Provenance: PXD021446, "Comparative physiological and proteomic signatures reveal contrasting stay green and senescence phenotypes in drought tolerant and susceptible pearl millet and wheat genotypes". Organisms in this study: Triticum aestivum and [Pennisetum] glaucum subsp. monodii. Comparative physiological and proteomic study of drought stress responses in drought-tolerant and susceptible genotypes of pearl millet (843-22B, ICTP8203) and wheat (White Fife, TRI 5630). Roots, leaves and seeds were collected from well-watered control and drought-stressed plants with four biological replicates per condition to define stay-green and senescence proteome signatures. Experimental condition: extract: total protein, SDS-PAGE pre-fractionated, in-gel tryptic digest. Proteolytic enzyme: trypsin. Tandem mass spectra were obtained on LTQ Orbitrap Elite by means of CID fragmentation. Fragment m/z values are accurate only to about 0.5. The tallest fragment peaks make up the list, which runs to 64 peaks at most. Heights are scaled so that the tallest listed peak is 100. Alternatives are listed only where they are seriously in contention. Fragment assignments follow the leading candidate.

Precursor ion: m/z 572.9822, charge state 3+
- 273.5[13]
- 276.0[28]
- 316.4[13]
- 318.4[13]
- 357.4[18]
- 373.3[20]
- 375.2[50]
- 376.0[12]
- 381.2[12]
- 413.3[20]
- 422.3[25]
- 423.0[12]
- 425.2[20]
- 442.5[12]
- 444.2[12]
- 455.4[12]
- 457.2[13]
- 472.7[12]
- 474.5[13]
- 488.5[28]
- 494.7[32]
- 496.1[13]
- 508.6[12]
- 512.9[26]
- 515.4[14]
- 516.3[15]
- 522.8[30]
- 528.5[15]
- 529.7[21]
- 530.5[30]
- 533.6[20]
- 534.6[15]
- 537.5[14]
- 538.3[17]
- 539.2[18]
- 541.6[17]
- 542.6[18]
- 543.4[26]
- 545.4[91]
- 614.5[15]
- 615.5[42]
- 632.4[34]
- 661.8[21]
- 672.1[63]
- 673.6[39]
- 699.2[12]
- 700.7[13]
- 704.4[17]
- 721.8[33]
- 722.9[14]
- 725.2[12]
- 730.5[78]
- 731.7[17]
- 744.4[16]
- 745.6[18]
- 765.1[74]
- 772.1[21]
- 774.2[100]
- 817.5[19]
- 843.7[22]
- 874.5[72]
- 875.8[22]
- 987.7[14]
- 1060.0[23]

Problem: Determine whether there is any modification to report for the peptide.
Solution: No reportable modification.

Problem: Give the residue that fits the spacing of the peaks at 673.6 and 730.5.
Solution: Here the gap is 56.9, a match for glycine (G) with its residue mass of 57.0.

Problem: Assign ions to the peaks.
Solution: y4 488.5, y5 545.4, y5^2 273.5, y6 673.6, y7 730.5, y8 843.7, y8^2 422.3, y14^2 700.7, y15^2 774.2, b3 318.4, b7 632.4, b8 745.6, b8^2 373.3, b9 874.5, b10 987.7, b10^2 494.7, b11^2 522.8, b13^2 615.5, b15^2 721.8, b16^2 772.1, y3 or b4 375.2, y10^2 or b6-18 543.4, y12^2 or b7-18 614.5, y13^2 or b14^2 672.1, y7 iso1 731.7

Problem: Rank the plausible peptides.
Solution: AVFGDAALELGQGLVTR, secure, 99%

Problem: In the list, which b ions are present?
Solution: b3, b7, b8, b9, b10, b11, b13, b15 and b16.